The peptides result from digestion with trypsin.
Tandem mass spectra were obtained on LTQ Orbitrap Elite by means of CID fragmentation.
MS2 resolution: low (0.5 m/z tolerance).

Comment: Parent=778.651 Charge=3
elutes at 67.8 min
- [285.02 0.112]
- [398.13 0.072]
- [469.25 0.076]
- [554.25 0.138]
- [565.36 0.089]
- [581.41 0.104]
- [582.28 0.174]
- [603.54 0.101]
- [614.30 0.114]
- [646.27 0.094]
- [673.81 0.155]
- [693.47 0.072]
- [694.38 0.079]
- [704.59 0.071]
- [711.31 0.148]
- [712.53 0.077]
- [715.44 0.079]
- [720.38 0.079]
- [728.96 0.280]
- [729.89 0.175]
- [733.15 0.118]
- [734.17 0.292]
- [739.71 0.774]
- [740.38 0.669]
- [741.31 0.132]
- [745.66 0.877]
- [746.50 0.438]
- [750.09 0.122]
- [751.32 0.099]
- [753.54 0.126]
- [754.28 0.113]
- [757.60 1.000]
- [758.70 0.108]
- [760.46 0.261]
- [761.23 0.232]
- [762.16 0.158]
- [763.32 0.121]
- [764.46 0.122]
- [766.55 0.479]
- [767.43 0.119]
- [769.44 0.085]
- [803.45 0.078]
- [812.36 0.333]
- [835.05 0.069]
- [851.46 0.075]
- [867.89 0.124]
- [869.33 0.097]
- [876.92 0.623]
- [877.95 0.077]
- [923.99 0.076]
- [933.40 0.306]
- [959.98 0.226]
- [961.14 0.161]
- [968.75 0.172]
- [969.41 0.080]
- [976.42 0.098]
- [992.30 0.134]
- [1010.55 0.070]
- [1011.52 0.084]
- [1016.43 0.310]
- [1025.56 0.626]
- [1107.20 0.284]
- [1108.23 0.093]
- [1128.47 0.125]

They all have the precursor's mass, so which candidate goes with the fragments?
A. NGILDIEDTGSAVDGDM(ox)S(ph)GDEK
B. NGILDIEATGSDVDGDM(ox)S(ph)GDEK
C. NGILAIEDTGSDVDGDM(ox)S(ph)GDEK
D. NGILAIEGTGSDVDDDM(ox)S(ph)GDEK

Candidate D: NGILAIEGTGSDVDDDM(ox)S(ph)GDEK. Matched b and y ion counts: 7 for A, 8 for B, 13 for C and 19 for D.

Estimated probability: 0.99
Peak labels: [(762.16, "y6"), (992.30, "y8"), (1107.20, "y9"), (704.59, "y12^2+"), (733.15, "y13^2+"), (812.36, "y15^2+"), (876.92, "y16^2+"), (933.40, "y17^2+"), (968.75, "y18^2+"), (1025.56, "y19^2+"), (285.02, "b3"), (398.13, "b4"), (469.25, "b5"), (582.28, "b6"), (711.31, "b7"), (869.33, "b9"), (1128.47, "b12"), (614.30, "b13^2+"), (867.89, "y16-H2O^2+"), (976.42, "y19-H3PO4^2+"), (1016.43, "y19-H2O^2+"), (694.38, "b7-NH3"), (720.38, "b15-H2O^2+"), (740.38, "a8"), (554.25, "y9^2+ or a6"), (745.66, "precursor-H3PO4^3+"), (1108.23, "y9 isotope")]